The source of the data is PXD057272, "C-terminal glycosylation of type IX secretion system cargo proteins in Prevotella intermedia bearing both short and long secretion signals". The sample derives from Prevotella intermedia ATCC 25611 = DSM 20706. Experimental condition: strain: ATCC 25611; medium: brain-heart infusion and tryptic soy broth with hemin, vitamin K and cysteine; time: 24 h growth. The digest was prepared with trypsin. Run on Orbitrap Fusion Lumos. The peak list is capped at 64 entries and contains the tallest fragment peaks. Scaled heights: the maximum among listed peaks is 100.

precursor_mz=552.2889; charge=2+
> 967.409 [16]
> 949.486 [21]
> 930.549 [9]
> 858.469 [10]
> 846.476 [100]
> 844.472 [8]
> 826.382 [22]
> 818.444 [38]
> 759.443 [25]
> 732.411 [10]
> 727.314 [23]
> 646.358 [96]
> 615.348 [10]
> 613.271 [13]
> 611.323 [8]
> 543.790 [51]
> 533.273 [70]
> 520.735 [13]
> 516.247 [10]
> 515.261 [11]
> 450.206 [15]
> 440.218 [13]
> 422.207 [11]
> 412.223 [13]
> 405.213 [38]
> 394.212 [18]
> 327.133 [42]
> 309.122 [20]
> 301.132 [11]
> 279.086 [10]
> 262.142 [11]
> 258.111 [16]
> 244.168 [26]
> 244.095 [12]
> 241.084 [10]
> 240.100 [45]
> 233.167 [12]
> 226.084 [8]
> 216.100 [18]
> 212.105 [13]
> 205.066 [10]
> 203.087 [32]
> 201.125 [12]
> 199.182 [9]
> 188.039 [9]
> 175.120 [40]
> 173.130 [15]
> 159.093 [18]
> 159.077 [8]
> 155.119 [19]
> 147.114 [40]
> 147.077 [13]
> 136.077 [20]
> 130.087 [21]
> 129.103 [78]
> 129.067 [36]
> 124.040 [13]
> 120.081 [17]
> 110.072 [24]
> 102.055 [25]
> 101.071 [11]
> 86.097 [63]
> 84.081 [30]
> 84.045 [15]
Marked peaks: 84.05 imm E-H2O, 86.10 imm L/I, 101.07 imm Q, 102.06 a1, 173.13 int. SL-CO, 175.12 y1, 201.13 int. SL, 216.10 int. QS, 240.10 b2-H2O, 241.08 b2-NH3, 258.11 b2, 327.13 b3-H2O, 405.21 y3, 440.22 b4-H2O, 515.26 y4-H2O, 516.25 y4-NH3, 533.27 y4, 646.36 y5, 759.44 y6, 846.48 y7
Proposed peptides:
1. EQSLLQTER | 0.99
Monoisotopic mass: 1102.5619 Da | Precursor mass error: +1.3 ppm | Backbone bonds with an ion: 6 of 8 | Precursor neutral mass: 1102.563 Da | Residues the ladder does not order: E1-Q2, T7-E8
Probable co-eluting peptide: MM(ox)VNYGMDK [z=2] - 147.11 y1, 262.14 y2, 279.09 b2, 450.21 y4, 613.27 y5, 727.31 y6, 826.38 y7